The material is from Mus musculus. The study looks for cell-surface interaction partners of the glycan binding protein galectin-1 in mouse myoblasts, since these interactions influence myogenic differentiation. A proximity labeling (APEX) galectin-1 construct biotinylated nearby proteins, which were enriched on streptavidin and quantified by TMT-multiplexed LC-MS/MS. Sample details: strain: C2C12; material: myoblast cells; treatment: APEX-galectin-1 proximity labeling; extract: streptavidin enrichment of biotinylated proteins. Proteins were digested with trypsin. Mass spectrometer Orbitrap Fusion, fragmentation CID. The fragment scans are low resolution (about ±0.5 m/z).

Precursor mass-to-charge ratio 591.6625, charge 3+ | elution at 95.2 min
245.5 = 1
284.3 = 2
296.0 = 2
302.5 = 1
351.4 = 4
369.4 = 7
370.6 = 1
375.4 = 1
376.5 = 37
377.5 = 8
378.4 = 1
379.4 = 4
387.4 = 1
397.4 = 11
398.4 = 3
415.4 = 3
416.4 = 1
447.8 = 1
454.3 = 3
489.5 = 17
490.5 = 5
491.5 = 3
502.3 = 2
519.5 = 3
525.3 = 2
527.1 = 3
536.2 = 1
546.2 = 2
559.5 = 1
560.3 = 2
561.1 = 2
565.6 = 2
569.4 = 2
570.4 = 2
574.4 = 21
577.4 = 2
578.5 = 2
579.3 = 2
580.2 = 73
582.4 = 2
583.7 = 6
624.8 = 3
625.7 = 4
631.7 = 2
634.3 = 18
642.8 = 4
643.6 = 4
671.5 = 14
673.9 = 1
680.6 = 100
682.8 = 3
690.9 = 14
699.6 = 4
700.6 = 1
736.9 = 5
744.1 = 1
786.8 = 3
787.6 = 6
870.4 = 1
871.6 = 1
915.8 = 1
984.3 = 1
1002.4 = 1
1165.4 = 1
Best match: EATIPGHLNSYTIK(tmt)
Match confidence: high
Modified residues: a TMT 6/10/11-plex tag on K14 | Chemical formula: C77[13C]4H130N19[15N]O24 | Calculated monoisotopic mass: 1771.9671 Da | Share of listed intensity explained: 26% | Cleavages seen: 5 of 13 | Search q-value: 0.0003 | Protein: Fibronectin (Fn1, P11276) | Organism: Mus musculus | Residues whose order the peaks leave open: E1-A2, T3-G6, H7-Y11
Marked peaks:
ion	m/z
y1	376.5
y2	489.5
y3++	296.0
y12++	786.8
b6	569.4
b12++	642.8
b13++	699.6
b4-H2O	397.4
b12-NH3++ or b12-H2O++	634.3
y1 M+1	377.5
b4-H2O M+1	398.4
y2 M+1	490.5